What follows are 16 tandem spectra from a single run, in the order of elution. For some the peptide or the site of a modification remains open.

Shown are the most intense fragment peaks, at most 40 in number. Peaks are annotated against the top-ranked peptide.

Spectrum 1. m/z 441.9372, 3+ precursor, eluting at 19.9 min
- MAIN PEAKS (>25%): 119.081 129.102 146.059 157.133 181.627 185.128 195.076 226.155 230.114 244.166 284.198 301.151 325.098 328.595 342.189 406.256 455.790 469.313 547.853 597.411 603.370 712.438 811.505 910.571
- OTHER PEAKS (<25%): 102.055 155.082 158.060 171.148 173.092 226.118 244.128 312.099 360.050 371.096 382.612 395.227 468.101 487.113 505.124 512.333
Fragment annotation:
244.17  y2 +PK
469.31  y4 +PK
597.41  y5 +K
712.44  y6 +D
811.51  y7 +V
406.26  y7^2+
910.57  y8 +V
455.79  y8^2+
512.33  y9^2+ +I
547.85  y10^2+ +A
230.11  b2 +TQ
301.15  b3 +A
129.10  y1-18
226.16  y2-18
603.37  y11-17^2+
157.13  int(AI-28)
185.13  int(AI)
244.13  int(DK)
284.20  int(AIV)
Best hit: TQAIVVDKPKPK (99%)
Intensity explained: 67%
Bond coverage: 8 of 11
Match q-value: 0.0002
Cleavage: one end was not made by the enzyme
Order not shown by the fragments: T1-Q2, P9-K10, P11-K12

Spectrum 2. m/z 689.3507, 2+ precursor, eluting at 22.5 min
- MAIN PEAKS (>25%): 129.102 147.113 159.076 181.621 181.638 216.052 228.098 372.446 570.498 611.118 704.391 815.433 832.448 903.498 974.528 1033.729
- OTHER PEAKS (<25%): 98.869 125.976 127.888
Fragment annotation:
147.11  y1 +K
704.39  y7
832.45  y8 +Q
903.50  y9 +A
974.53  y10 +A
159.08  b2 +AS
129.10  y1-18
815.43  y8-17
228.10  b3-18
Best hit: ASSSAAAQNASATIK (90%)
Intensity explained: 58%
Bond coverage: 6 of 14
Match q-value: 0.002
Cleavage: one end was not made by the enzyme
Order not shown by the fragments: A1-S2, S3-A5, N9-I14

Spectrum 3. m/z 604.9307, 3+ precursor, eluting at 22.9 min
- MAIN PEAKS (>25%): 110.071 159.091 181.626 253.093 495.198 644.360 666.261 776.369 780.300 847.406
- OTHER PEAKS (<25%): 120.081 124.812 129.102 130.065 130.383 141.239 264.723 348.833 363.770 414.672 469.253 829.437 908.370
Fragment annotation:
469.25  y4
776.37  y7 +SGY
847.41  y8 +A
253.09  b2 +DH
495.20  b6
666.26  b8 +GN
780.30  b9 +N
129.10  y1-18
110.07  immonium H
159.09  immonium W
Best hit: DHGGGAGNNWASGYHQGK (90%)
Intensity explained: 63%
Bond coverage: 7 of 17
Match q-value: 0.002
Cleavage: one end was not made by the enzyme
Order not shown by the fragments: D1-H2, G3-A6, G7-N8, S12-Y14, H15-K18

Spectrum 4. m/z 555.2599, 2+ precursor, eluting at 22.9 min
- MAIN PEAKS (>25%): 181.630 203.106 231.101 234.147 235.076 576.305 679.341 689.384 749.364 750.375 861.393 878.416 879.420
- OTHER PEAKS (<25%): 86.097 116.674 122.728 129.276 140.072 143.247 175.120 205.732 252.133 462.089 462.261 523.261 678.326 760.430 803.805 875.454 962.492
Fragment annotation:
234.15  y2 +SK
462.26  y4 +EV
576.31  y5 +N
689.38  y6 +I
760.43  y7 +A
875.45  y8 +D
962.49  y9 +S
235.08  b2 +M(ox)S
86.10  immonium L/I
Best hit: M(ox)SDAINEVSK (99%)
Intensity explained: 25%
Bond coverage: 7 of 9
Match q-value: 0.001
Cleavage: one end was not made by the enzyme
Order not shown by the fragments: E7-V8, S9-K10

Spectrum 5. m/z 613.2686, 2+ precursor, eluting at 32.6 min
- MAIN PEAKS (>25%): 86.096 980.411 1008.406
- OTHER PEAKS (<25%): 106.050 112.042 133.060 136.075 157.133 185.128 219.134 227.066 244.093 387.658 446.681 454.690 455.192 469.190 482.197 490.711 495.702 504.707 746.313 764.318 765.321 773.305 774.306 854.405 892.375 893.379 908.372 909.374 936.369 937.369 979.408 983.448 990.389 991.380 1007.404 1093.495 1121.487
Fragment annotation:
106.05  y1 +S
219.13  y2 +I
244.09  b2 +DQ
773.31  b6
936.37  b7 +Y
1007.40  b8 +A
227.07  b2-17
908.37  a7
979.41  a8
86.10  immonium L/I
136.08  immonium Y
Best hit: DQEDREYAIS (99%)
Intensity explained: 32%
Bond coverage: 5 of 9
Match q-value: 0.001
Cleavage: one end was not made by the enzyme
Order not shown by the fragments: D1-Q2, E3-E6

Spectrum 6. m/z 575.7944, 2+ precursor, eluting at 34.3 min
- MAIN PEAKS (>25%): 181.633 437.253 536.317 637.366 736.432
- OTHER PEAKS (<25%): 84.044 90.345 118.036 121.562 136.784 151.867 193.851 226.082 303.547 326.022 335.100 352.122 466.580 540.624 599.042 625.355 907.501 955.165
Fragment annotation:
437.25  y3 +VYR
536.32  y4 +V
637.37  y5 +T
736.43  y6 +V
907.50  y8 +GN
226.08  b2-18
84.04  immonium E-18
Best hit: ENGNVTVVYR (99%)
Intensity explained: 51%
Bond coverage: 5 of 9
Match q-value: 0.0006
Cleavage: one end was not made by the enzyme
Order not shown by the fragments: E1-N2, G3-N4, V8-R10

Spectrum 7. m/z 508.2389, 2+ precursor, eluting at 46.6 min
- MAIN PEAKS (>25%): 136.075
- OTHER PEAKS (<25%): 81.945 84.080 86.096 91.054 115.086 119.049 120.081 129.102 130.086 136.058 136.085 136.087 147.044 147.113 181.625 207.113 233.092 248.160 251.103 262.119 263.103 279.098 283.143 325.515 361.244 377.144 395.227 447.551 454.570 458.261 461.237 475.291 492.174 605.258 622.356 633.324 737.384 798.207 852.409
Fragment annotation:
147.11  y1 +K
248.16  y2 +T
361.24  y3 +I
475.29  y4 +N
622.36  y5 +F
737.38  y6 +D
852.41  y7 +D
279.10  b2 +YD
129.10  y1-18
130.09  y1-17
458.26  y4-17
251.10  a2
262.12  int(FN)
263.10  int(DF)
377.14  int(DFN)
492.17  int(DDFN)
84.08  immonium K-17
86.10  immonium L/I
120.08  immonium F
136.08  immonium Y
Best hit: YDDFNITK (99%)
Intensity explained: 76%
Bond coverage: 7 of 7
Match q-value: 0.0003
Cleavage: one end was not made by the enzyme
Order not shown by the fragments: none

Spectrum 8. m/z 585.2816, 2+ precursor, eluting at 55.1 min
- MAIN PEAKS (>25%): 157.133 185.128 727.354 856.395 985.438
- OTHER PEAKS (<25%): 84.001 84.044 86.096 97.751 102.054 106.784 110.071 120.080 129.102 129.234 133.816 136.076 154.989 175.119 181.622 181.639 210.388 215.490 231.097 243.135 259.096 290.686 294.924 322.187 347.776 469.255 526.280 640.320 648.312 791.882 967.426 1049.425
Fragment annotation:
175.12  y1 +R
322.19  y2 +F
469.26  y3 +F
526.28  y4 +G
640.32  y5 +N
727.35  y6 +S
856.40  y7 +E
985.44  y8 +E
185.13  b2 +AI
967.43  y8-18
157.13  a2
243.14  int(IE)
84.04  immonium E-18
86.10  immonium L/I
102.05  immonium E
120.08  immonium F
Best hit: AIEESNGFFR (99%)
Intensity explained: 76%
Bond coverage: 8 of 9
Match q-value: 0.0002
Cleavage: one end was not made by the enzyme
Order not shown by the fragments: A1-I2

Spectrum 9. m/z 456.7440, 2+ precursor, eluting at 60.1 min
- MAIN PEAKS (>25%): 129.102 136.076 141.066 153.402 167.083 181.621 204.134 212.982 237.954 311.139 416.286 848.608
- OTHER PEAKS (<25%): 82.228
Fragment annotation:
204.13  y2 +GK
416.29  y4 +VI
311.14  b2 +YF
129.10  y1-18
136.08  immonium Y
Best hit: YFDAVIGK (65%)

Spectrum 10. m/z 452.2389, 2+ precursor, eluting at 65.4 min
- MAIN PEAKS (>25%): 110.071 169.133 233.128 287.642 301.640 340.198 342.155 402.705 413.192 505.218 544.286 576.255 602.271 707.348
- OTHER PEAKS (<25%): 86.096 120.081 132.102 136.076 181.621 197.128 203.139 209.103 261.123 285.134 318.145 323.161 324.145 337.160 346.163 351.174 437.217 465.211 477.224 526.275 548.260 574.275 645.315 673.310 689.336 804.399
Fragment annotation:
132.10  y1 +L
203.14  y2 +A
340.20  y3 +H
544.29  y5 +GF
707.35  y6 +Y
804.40  y7 +P
402.71  y7^2+
197.13  b2 +VP
351.17  b6^2+
169.13  a2
209.10  int(HA)
233.13  int(PY-28)
261.12  int(PY)
285.13  int(FH)
318.15  int(PYG)
342.16  int(GFH)
413.19  int(GFHA)
465.21  int(PYGF)
505.22  int(YGFH)
602.27  int(PYGFH)
673.31  int(PYGFHA)
86.10  immonium L/I
110.07  immonium H
120.08  immonium F
136.08  immonium Y
Best hit: VPYGFHAL (99%)
Intensity explained: 71%
Bond coverage: 6 of 7
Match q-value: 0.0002
Cleavage: one end was not made by the enzyme
Order not shown by the fragments: G4-F5

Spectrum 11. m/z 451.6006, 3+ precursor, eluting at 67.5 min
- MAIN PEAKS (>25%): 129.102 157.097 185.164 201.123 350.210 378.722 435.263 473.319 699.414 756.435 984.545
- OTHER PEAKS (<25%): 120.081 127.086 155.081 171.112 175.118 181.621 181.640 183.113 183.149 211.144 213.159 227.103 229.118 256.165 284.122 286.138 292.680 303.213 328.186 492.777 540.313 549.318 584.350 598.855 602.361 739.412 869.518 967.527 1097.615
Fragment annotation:
175.12  y1 +R
303.21  y2 +K
473.32  y4 +GI
602.36  y5 +E
699.41  y6 +P
350.21  y6^2+
756.44  y7 +G
378.72  y7^2+
869.52  y8 +L
435.26  y8^2+
984.55  y9 +D
492.78  y9^2+
549.32  y10^2+ +L
598.86  y11^2+ +V
157.10  b2 +GV
256.17  b3 +V
584.35  y5-18
292.68  y5-18^2+
739.41  y7-17
967.53  y9-17
540.31  y10-18^2+
129.10  a2
127.09  int(GP-28)
155.08  int(GP)
171.11  int(LG)
185.16  int(VL-28)
201.12  int(LD-28)
213.16  int(VL)
227.10  int(PE)
229.12  int(LD)
284.12  int(GPE)
286.14  int(DLG)
328.19  int(VLD)
Best hit: GVVLDLGPEGIKR (99%)
Intensity explained: 96%
Bond coverage: 10 of 12
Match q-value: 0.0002
Source protein: Anthranilate phosphoribosyltransferase, chloroplastic (PAT1, Q02166)
Cleavage: one end was not made by the enzyme
Order not shown by the fragments: G1-V2, G10-I11

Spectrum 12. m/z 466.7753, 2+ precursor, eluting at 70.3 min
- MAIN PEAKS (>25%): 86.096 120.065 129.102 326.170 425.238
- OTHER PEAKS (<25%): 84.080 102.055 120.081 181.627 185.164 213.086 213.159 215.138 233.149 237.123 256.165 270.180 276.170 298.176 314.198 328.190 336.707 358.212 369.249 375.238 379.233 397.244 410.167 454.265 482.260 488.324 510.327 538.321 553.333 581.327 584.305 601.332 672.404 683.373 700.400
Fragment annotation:
120.07  y1 +T
233.15  y2 +I
276.17  b2 +FK
601.33  b5 +PDL
700.40  b6 +V
102.06  y1-18
215.14  y2-18
584.31  b5-17
683.37  b6-17
672.40  a6
185.16  int(LV-28)
213.09  int(PD)
213.16  int(LV)
326.17  int(PDL)
425.24  int(PDLV)
454.27  int(KPDL)
538.32  int(PDLVI)
84.08  immonium K-17
86.10  immonium L/I
120.08  immonium F
Best hit: FKPDLVIT (95%)
Intensity explained: 75%
Bond coverage: 4 of 7
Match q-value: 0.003
Cleavage: one end was not made by the enzyme
Order not shown by the fragments: F1-K2, P3-L5

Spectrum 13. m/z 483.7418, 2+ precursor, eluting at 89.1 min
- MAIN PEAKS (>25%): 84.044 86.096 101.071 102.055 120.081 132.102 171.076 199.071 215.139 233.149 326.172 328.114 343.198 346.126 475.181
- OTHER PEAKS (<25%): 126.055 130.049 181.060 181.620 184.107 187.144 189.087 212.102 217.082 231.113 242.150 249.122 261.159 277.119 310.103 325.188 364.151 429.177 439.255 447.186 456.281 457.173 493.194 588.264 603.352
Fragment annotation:
132.10  y1 +L
233.15  y2 +T
217.08  b2 +ES
346.13  b3 +E
493.19  b4 +F
215.14  y2-18
343.20  y3-18
456.28  y4-18
603.35  y5-18
199.07  b2-18
328.11  b3-18
475.18  b4-18
588.26  b5-18
102.06  a1
189.09  a2
242.15  int(LQ)
249.12  int(EF-28)
261.16  int(FL)
277.12  int(EF)
364.15  int(SEF)
84.04  immonium E-18
86.10  immonium L/I
101.07  immonium Q
120.08  immonium F
Best hit: ESEFLQTL (99%)
Intensity explained: 77%
Bond coverage: 5 of 7
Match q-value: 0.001
Cleavage: one end was not made by the enzyme
Order not shown by the fragments: E1-S2, L5-Q6

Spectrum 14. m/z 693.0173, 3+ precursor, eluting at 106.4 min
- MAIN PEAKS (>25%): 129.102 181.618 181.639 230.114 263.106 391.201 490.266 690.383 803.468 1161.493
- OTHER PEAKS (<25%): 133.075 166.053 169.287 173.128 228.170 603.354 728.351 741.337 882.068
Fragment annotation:
166.05  y1 +M(ox)
263.11  y2 +P
391.20  y3 +K
490.27  y4 +V
603.35  y5 +I
690.38  y6 +S
803.47  y7 +L
230.11  b2 +TQ
1161.49  b11
741.34  b7-18
228.17  int(VK)
Best hit: TQDAETLTGDELLSIVKPM(ox) (99%)
Intensity explained: 62%
Bond coverage: 9 of 18
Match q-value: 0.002
Cleavage: one end was not made by the enzyme
Order not shown by the fragments: T1-Q2, D3-E11

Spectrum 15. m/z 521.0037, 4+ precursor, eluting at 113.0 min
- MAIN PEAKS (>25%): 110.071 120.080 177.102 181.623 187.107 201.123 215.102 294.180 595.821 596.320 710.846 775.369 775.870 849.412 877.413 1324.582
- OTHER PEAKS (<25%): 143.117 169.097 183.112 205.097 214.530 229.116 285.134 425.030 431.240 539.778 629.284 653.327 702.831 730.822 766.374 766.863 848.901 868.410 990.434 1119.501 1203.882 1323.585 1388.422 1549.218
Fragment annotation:
294.18  y2 +FK
431.24  y3 +H
595.82  y9^2+
653.33  y10^2+ +D
710.85  y11^2+ +D
775.37  y12^2+ +E
848.90  y13^2+ +F
877.41  y14^2+ +G
215.10  b2 +VD
868.41  y14-18^2+
187.11  a2
177.10  int(GF-28)
201.12  int(DL-28)
205.10  int(GF)
229.12  int(DL)
285.13  int(HF)
110.07  immonium H
120.08  immonium F
596.32  y9^2+ iso1
775.87  y12^2+ iso1
Best hit: VDLGFEDDIREVFDHFK (99%)
Intensity explained: 71%
Bond coverage: 9 of 16
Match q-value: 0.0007
Source protein: DEAD-box ATP-dependent RNA helicase 35 (RH35, Q9LU46)
Cleavage: one end was not made by the enzyme
Order not shown by the fragments: V1-D2, I9-D14, F16-K17

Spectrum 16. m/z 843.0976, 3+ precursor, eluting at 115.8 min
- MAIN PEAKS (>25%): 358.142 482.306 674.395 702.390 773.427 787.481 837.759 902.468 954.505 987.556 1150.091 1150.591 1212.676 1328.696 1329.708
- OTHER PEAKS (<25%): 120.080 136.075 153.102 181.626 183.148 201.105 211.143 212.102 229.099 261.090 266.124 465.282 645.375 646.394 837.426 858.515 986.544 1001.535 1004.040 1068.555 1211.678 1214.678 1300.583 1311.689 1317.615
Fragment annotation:
482.31  y4
645.38  y5 +Y
702.39  y6 +G
773.43  y7 +A
902.47  y8 +E
1001.54  y9 +V
1211.68  y11 +PL
465.28  y4-17
212.10  b2-18
837.43  precursor-17^3+
120.08  immonium F
136.08  immonium Y
837.76  precursor-17^3+ iso1
1212.68  y11 iso1
Best hit: QTYEVVEQFVAPLVEAGYPPLR + a sodium ion in place of a proton (+21.982 Da) (site open) (40%)

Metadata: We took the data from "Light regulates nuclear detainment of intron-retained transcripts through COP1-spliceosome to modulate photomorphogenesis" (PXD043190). Derived from Arabidopsis thaliana. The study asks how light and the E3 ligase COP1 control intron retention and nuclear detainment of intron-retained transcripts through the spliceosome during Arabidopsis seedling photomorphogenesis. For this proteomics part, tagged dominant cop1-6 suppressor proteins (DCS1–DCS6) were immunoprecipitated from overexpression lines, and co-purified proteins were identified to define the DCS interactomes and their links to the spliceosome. Experimental condition: genotype: DCS2 overexpression (YFP tag); treatment: immunoprecipitation bait DCS2 (YFP tag). The protease here was trypsin. Run on Orbitrap Fusion, fragmented with HCD.